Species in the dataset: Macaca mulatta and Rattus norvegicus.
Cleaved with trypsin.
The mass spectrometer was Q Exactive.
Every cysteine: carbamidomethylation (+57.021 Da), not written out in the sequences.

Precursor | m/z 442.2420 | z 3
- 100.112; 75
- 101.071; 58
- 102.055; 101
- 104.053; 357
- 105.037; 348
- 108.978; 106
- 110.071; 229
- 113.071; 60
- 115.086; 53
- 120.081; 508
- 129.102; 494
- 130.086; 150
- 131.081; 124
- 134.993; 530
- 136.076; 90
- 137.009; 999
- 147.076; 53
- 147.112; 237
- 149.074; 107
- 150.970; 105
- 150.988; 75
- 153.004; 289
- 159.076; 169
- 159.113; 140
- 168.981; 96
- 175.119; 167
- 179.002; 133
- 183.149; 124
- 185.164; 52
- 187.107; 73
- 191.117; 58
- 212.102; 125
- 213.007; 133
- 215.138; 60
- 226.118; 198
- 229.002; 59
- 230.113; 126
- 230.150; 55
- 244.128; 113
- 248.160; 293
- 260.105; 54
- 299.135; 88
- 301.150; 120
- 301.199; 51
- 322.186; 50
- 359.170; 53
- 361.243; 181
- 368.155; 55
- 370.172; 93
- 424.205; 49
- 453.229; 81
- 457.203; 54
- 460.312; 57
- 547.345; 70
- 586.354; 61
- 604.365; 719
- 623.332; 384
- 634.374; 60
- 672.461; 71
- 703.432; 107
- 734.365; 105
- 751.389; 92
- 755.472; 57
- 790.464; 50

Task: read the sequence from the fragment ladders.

Precursor record: m/z 442.2420 | charge 3+ | neutral mass 1323.704 Da.

From a start of water plus a proton (19.018), the y ions read from the C-terminal end:
y1 147.112: +128.094 = K
y2 248.160: +101.048 = T
y3 361.243: +113.083 = L/I
y4 460.312: +99.069 = V
y5 547.345: +87.033 = S
y6 604.365: +57.020 = G
y7 703.432: +99.067 = V
y8 790.464: +87.032 = S
Delta mass, final y ion to intact peptide (MH+): 534.25 = a gap of unknown composition

b series, read from the N-terminus, beginning at a proton (1.007):
b2 159.076: +158.069 = a mass that would fit A + S, or G + T
b3 230.113: +71.037 = A
b4 301.150: +71.037 = A

From b 301.150, y 790.464 and the neutral mass: 234.10 = a mass that would fit A + Y, or F + S, or H + P

These singly charged ions give only part of the sequence: [158.069 Da]AA[234.10 Da]SVGSVLTK. I and L are not distinguished.

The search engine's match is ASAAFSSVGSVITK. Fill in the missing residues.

- AS: calculated 158.069, observed 158.069
- FS: calculated 234.100, observed 234.10
Whole peptide: calculated 1323.703 Da, measured 1323.704.

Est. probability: 99%
Fragment matches: y6 (604.365), immonium F (120.081), y1-H2O (129.102), y2 (248.160), y1 (147.112), internal SVG-H2O (226.118), y3 (361.243), b2 (159.076), y1-NH3 (130.086), b3 (230.113), b3-H2O (212.102), a2 (131.081), b4 (301.150), internal SVG (244.128), y7 (703.432), y5 (547.345), y6-H2O (586.354), y4 (460.312), y2-H2O (230.150), y8 (790.464)